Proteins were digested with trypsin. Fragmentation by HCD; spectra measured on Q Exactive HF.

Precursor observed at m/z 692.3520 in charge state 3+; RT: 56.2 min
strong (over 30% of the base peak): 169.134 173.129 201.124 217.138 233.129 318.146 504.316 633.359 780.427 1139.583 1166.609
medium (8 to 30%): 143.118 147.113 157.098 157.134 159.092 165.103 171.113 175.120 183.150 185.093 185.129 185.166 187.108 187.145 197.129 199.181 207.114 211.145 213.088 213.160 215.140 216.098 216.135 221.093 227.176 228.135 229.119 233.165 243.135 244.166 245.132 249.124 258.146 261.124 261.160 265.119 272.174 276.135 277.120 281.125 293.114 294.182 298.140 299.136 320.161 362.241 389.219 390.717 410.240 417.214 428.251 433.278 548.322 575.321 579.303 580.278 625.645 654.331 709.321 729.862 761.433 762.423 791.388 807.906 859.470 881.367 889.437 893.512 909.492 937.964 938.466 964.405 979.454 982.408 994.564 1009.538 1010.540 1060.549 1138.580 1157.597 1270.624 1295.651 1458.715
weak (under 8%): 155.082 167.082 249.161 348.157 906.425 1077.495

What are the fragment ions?
y7: 780.427
a2: 173.129
b2: 201.124
y5: 504.316
y6: 633.359
int(PYG): 318.146
y11: 1166.609
y13(2+): 729.862
int(PYGV): 417.214
y15(2+): 807.906
y1: 147.113
y12: 1295.651
y4: 433.278
y13: 1458.715
y17(2+) M+1: 938.466
y7-H2O: 762.423
y17(3+): 625.645
y16(2+): 889.437
y8: 893.512
int(PYGVY): 580.278
int(PYGVYE): 709.321
int(YGV): 320.161
y17(2+): 937.964
y9: 994.564
y7(2+): 390.717
int(SPY): 348.157

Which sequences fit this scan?
1. LSPYGVYEGDTIFEASAKK (prob. 99%)